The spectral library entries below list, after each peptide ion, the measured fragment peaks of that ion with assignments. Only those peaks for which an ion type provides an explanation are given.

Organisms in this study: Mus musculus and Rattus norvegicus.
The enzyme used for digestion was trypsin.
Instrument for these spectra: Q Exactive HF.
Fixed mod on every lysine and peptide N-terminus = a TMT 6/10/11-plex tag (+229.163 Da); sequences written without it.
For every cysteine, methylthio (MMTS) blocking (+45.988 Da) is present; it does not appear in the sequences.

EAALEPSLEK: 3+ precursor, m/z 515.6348
157.096 19 PS-CO internal
167.081 11 PS-H2O internal
173.128 6 SL-CO internal
185.091 15 PS internal
201.122 6 SL internal
215.138 3 LE-CO internal
230.169 69 cleaved tag
243.132 5 LE internal
309.702 2 y3++
331.216 20 a1
359.211 47 b1
376.274 63 y1
392.740 3 y5-H2O++
401.745 31 y5++
430.248 80 b2
473.290 22 a3
487.305 11 y2-H2O
501.284 100 b3
505.315 76 y2
586.373 9 a4
614.368 75 b4
618.398 32 y3
687.419 6 y4-H2O
705.431 37 y4
715.416 25 a5
743.409 89 b5
784.474 6 y5-H2O
802.482 28 y5
909.487 12 b7-H2O
927.493 6 b7
ID confidence: 99%

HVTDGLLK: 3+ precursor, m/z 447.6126
110.071 16 imm. H
184.117 5 b1++
217.081 4 TD internal
230.169 100 cleaved tag
233.651 3 b2++
274.102 4 TDG internal
275.169 6 b3-H2O++
284.174 9 b3++
332.682 7 b4-H2O++
339.232 22 a1
341.688 6 b4++
361.192 5 b5-H2O++
367.227 70 b1
370.198 30 b5++
376.273 92 y1
438.298 5 a2
466.294 20 b2
489.357 77 y2
567.341 3 b3
602.440 5 y3
659.462 7 y4
682.368 15 b4
739.389 38 b5
774.488 7 y5
824.479 6 a6
852.473 9 b6
ID confidence: 99%

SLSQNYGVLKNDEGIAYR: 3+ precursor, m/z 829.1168
112.086 2 imm. R-NH3
136.075 32 imm. Y
158.091 7 y1-NH3
175.118 31 y1
230.169 100 cleaved tag
278.111 4 NY internal
289.205 8 a1
317.200 30 b1
321.154 7 y2-NH3
338.180 7 y2
430.283 16 b2
517.314 7 b3
579.322 13 y5
617.377 6 a4
645.374 14 b4
704.392 6 y10++
708.362 29 y6
759.416 13 b5
823.116 7 prec-H2O+++
823.443 27 prec-NH3+++
889.491 24 b12++
920.983 5 y14++
954.012 6 b13++
982.528 13 b14++
ID confidence: 99%

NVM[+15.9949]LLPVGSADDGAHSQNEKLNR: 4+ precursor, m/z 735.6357
110.071 90 imm. H
158.091 7 y1-NH3
169.132 30 PV-CO internal
175.118 58 y1
197.127 7 PV internal
230.169 100 cleaved tag
316.216 7 a1
344.211 47 b1
380.257 26 y4++
415.284 26 a2
443.279 75 b2
526.316 24 b3-CH4SO
590.314 73 b3
639.399 16 b4-CH4SO
675.404 13 a4
703.398 89 b4
708.688 19 y18+++
741.897 20 y11++
752.483 13 b5-CH4SO
759.503 6 y4
799.413 5 y12++
799.912 7 y12++ isotope
816.482 31 b5
856.926 13 y13++
935.964 5 y15++
964.469 49 y16++
1014.006 14 y17++
1062.528 73 y18++
ID confidence: 99%

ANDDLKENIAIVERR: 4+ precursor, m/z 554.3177
112.086 11 imm. R-NH3
157.132 11 IA-CO internal
158.091 13 y1-NH3
166.112 26 y2++
175.118 65 y1
185.127 8 IA internal
201.122 9 DL-CO internal
229.117 4 DL internal
230.169 100 cleaved tag
273.210 10 a1
301.205 13 b1
314.191 5 y2-NH3
336.709 4 y5++
387.253 4 a2
415.247 20 b2
443.233 4 y3-NH3
487.305 7 KE internal
523.990 34 y11+++
530.274 45 b3
542.300 14 y4-NH3
550.062 12 prec-NH3++++
550.313 17 y9++
558.323 27 b6++
562.331 9 y12+++
562.666 13 y12+++ isotope
601.346 4 KEN internal
622.845 21 b7++
645.300 86 b4
655.382 10 y5-NH3
672.413 9 y5
679.866 41 b8++
680.715 7 b14+++
681.047 12 b14+++ isotope
726.419 5 y6-NH3
736.405 10 b9++
743.446 11 y6
771.928 14 b10++
ID confidence: 99%

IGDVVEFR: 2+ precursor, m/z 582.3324
112.086 5 imm. R-NH3
120.080 47 imm. F
158.091 29 y1-NH3
171.148 8 VV-CO internal
175.118 47 y1
187.107 3 DV-CO internal
199.143 4 VV internal
201.122 10 VE-CO internal
215.101 2 DV internal
229.116 10 VE internal
230.169 92 cleaved tag
272.123 4 GDV internal
305.159 18 y2-NH3
315.257 11 a1
322.185 82 y2
343.252 11 b1
400.274 4 b2
515.299 100 b3
614.366 23 b4
649.361 29 y5
713.436 27 b5
814.483 11 a6
821.414 16 y7
842.477 60 b6
ID confidence: 99%